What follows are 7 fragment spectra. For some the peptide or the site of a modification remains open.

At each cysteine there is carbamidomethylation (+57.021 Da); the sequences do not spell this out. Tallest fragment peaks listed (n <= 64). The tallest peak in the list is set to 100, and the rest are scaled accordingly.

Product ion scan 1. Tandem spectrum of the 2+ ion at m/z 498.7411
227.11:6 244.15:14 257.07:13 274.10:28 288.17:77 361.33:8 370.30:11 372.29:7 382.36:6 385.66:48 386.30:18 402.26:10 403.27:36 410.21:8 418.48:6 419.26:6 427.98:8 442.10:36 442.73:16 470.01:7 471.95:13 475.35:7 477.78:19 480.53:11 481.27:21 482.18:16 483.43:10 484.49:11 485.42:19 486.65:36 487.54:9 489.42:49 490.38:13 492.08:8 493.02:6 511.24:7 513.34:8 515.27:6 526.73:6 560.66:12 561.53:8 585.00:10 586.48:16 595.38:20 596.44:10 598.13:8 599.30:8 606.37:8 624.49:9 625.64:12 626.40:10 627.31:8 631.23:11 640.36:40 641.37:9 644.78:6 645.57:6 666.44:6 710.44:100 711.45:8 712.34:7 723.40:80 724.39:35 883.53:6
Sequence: LCGALCFR
Conf.: 0.85
Calculated mass: 995.4681 Da
Mass error: -0.4 ppm
Cleavages seen: 5 of 7
Order not fixed by the main ion series: C6-R8
Matched peaks: 274.10 (b2); 402.26 (b4); 442.10 (y7^2); 489.42 (prec-H2O^2); 515.27 (b5); 595.38 (y4); 666.44 (y5); 723.40 (y6); 724.39 (y6+i); 883.53 (y7)

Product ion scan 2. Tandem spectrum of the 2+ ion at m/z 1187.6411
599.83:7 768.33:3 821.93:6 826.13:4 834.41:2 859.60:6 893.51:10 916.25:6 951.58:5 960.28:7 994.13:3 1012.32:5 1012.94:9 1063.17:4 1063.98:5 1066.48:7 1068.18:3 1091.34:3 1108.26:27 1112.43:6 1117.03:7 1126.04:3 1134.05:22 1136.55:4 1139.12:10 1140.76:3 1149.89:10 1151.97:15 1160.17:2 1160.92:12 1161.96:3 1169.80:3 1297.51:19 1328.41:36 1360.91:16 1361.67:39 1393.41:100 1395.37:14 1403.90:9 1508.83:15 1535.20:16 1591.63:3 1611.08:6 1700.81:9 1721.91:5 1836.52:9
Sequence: unknown

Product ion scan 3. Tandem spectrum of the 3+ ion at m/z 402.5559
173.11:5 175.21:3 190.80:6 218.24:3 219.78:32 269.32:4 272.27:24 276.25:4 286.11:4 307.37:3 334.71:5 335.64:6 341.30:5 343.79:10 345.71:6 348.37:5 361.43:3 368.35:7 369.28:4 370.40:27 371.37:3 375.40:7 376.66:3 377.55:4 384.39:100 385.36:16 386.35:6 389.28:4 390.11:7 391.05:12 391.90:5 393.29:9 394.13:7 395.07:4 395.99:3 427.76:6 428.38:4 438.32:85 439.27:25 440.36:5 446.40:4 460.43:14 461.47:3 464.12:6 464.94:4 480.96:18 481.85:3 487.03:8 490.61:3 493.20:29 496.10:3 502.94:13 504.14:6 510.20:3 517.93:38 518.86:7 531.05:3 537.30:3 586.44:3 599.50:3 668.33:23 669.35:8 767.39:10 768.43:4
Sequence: no confident match

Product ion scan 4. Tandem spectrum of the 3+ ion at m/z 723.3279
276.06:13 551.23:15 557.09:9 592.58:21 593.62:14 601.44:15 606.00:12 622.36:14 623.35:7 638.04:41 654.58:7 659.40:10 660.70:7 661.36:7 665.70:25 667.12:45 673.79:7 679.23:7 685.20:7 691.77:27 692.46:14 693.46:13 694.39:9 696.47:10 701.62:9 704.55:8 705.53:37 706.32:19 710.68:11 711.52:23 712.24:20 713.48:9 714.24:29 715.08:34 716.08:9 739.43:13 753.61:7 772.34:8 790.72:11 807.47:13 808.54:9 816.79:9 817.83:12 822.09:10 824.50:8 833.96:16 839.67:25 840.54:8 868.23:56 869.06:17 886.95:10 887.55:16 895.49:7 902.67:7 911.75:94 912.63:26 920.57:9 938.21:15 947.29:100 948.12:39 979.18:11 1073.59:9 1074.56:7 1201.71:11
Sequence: DCASGGTVSVYHVTQDGWTK
Conf.: 0.55
Matched peaks: 276.06 (b2); 667.12 (b13^2 or y11^2); 685.20 (y19^3); 839.67 (y15^2 or b16^2); 868.23 (y16^2 or b17^2); 902.67 (y17-H2O^2); 911.75 (y17^2); 947.29 (y18^2)

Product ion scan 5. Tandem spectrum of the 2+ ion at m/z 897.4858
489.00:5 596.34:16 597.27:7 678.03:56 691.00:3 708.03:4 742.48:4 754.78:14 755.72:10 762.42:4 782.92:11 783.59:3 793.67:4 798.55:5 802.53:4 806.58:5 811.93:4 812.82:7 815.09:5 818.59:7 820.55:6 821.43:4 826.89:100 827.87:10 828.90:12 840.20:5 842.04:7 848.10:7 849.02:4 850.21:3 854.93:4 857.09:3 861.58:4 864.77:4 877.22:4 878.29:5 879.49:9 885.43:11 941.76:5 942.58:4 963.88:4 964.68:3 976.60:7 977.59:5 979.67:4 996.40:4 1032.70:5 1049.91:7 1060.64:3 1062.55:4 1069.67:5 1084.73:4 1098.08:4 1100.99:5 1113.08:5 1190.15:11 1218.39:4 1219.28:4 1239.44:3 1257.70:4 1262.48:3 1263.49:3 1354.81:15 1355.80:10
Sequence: GTAPLPPQPHPLAGGAGAGK
Conf.: 0.75
Matched peaks: 678.03 (y15^2); 762.42 (b8); 782.92 (y17^2); 798.55 (y10); 996.40 (b10); 1032.70 (y12); 1257.70 (y14); 1354.81 (y15); 1355.80 (y15+i)

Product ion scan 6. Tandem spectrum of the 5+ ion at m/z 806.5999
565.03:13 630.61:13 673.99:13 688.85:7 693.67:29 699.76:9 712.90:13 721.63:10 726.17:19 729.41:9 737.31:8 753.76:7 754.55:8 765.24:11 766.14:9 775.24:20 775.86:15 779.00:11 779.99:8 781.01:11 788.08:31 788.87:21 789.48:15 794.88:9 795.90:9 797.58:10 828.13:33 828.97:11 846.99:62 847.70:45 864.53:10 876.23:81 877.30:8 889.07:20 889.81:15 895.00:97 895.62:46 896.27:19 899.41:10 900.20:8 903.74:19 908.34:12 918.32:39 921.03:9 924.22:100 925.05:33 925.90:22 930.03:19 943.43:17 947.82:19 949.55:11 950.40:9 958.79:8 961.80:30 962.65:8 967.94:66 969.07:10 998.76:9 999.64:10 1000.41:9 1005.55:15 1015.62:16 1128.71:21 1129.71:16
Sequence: unknown

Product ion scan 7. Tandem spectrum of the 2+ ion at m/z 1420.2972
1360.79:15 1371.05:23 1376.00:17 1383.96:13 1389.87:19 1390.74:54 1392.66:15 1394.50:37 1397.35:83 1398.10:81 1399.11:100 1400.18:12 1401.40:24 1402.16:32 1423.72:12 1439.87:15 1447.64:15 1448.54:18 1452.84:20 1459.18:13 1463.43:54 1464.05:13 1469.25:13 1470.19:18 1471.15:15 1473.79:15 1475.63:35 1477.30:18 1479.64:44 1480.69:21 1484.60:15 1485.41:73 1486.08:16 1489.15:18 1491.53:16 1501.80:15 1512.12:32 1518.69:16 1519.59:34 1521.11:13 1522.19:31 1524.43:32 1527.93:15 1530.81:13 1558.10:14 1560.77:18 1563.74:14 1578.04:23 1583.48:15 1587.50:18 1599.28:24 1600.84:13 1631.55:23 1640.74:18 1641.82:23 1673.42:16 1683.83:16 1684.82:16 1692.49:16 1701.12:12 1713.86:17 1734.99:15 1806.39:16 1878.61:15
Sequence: unidentified

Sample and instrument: The biological source of the sample is Chlamydomonas reinhardtii. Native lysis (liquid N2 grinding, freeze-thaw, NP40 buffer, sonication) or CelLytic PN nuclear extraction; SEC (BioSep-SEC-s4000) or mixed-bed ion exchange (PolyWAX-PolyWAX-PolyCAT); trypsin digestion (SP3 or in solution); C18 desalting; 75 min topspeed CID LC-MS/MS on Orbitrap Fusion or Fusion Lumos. Proteolysis: trypsin. MS2 resolution: low (0.5 m/z tolerance).